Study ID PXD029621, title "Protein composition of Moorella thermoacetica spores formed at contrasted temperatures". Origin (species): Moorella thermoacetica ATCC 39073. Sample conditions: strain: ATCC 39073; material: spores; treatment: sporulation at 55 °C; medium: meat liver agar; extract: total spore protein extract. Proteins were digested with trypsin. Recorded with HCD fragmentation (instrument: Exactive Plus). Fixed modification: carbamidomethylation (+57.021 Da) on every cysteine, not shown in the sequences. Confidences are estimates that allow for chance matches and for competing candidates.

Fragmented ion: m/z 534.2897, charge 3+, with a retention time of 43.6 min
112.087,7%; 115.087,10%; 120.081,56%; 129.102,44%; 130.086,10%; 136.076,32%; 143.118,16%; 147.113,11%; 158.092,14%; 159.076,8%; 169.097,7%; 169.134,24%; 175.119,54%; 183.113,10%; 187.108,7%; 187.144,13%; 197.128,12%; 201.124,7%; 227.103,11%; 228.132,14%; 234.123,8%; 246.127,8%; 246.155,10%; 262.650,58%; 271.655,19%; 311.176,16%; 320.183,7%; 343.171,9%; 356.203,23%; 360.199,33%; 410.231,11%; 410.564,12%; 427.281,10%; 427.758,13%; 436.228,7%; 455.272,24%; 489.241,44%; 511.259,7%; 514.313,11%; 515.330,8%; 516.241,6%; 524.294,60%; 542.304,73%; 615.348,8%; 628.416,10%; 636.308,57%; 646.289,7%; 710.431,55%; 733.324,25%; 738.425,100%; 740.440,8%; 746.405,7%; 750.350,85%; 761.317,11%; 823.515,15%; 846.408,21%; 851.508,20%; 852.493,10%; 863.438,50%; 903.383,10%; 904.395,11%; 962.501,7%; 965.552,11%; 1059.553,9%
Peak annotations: y1 +R = 175.119; y2 +A = 246.155; y3 +N = 360.199; y4 +E = 489.241; y5 +F = 636.308; y6 +N = 750.350; y7 +L = 863.438; y8 +V = 962.501; y9 +P = 1059.553; b3 +RAQ = 356.203; b4 +V = 455.272; b5 +S = 542.304; b5^2+ = 271.655; b6^2+ +P = 320.183; b7 +V = 738.425; b8 +L = 851.508; b9 +N = 965.552; y1-17 = 158.092; y3-17 = 343.171; y6-17 = 733.324; y7-17 = 846.408; b5-18 = 524.294; b5-18^2+ = 262.650; b6-18^2+ = 311.176; a7 = 710.431; a8 = 823.515; int. VS-18 = 169.097; int. PV-28 = 169.134; int. VS = 187.108; int. PV = 197.128; int. QV = 228.132; imm R-17 = 112.087; imm F = 120.081
Interpretation: RAQVSPVLNFENAR [0.99]
Formula: C69H113N23O21; Calculated mass: 1599.8481 Da; Mass error: -0.5 ppm; Matched intensity: 74%; Cleavages seen: 11 of 13; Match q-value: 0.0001; Order not shown by the fragments: R1-Q3